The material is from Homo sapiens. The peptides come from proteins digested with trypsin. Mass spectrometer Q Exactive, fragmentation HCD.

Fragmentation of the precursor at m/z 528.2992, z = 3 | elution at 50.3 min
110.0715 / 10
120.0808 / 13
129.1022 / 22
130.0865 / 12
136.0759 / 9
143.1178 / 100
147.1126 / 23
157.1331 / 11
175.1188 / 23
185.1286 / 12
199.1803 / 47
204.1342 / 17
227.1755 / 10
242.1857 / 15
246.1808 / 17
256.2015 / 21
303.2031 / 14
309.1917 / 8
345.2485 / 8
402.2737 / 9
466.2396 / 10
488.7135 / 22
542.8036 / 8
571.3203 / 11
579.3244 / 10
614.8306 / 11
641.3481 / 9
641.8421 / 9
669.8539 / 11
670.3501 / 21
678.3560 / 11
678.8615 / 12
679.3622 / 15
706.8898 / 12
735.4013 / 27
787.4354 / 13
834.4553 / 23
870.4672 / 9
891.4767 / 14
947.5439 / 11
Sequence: ILQSH(+57.02)ISDTSVVVK, 55% / ILQSHISD(+57.02)TSVVVK, 15% / something unlisted, 30%
Peaks accounted for (top candidate):
110.0715 / 10 "imm. H"
120.0808 / 13 "none"
129.1022 / 22 "y1-H2O"
130.0865 / 12 "y1-NH3"
136.0759 / 9 "none"
143.1178 / 100 "none"
147.1126 / 23 "y1"
157.1331 / 11 "none"
175.1188 / 23 "none"
185.1286 / 12 "none"
199.1803 / 47 "a2"
204.1342 / 17 "none"
227.1755 / 10 "b2"
242.1857 / 15 "none"
246.1808 / 17 "y2"
256.2015 / 21 "none"
303.2031 / 14 "none"
309.1917 / 8 "none"
345.2485 / 8 "y3"
402.2737 / 9 "none"
466.2396 / 10 "none"
488.7135 / 22 "none"
542.8036 / 8 "none"
571.3203 / 11 "y10++"
579.3244 / 10 "none"
614.8306 / 11 "y11++"
641.3481 / 9 "none"
641.8421 / 9 "none"
669.8539 / 11 "y12-H2O++"
670.3501 / 21 "y12-NH3++"
678.3560 / 11 "none"
678.8615 / 12 "y12++"
679.3622 / 15 "y12++ M+1"
706.8898 / 12 "none"
735.4013 / 27 "y13++"
787.4354 / 13 "none"
834.4553 / 23 "y8"
870.4672 / 9 "none"
891.4767 / 14 "none"
947.5439 / 11 "y9"